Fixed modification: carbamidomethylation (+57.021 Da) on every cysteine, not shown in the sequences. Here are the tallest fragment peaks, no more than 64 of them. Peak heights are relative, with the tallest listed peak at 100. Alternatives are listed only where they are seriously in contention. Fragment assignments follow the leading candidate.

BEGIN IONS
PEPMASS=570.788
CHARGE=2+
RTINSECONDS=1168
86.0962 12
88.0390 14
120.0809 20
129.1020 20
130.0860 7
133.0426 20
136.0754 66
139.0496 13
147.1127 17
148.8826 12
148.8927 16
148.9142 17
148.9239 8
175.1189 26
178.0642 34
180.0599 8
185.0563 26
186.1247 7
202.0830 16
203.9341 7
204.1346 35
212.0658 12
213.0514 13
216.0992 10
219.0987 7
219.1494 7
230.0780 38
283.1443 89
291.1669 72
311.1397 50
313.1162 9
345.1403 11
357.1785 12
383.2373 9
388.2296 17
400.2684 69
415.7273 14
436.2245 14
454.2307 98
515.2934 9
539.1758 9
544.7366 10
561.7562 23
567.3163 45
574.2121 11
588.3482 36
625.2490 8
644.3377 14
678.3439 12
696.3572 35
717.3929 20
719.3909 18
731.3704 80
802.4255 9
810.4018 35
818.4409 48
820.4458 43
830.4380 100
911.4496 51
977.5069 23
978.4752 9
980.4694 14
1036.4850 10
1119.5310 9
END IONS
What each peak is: y1 +R (175.1189) | y3 +PK (400.2684) | y4 +D (515.2934) | y5 +E (644.3377) | y6 +S (731.3704) | y7 +V (830.4380) | y7 2+ (415.7273) | y8 +F (977.5069) | b2 +YF (311.1397) | y3-NH3 (383.2373) | a2 (283.1443) | immonium D (88.0390) | immonium F (120.0809) | immonium Y (136.0754)
Suggested sequence: YFVSEDPKR
Reliability: 99%
Formula: C52H77N13O16
Monoisotopic mass: 1139.5611 Da
Source protein: Uncharacterized protein (TGME49_297460, S8GJX1)
Location: 327-335
Taxon: Toxoplasma gondii
Stretches of unproven order: P7-K8

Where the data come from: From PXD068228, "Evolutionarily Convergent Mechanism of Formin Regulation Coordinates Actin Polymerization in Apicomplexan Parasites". The sample was prepared from Toxoplasma gondii ME49. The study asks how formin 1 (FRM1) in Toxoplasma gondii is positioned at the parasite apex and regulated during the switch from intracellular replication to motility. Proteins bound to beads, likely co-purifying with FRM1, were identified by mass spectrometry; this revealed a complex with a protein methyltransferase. Experimental condition: strain: ME49; extract: in-gel tryptic digest. Protease for the digest: trypsin. The mass spectrometer used for acquisition was Orbitrap Eclipse.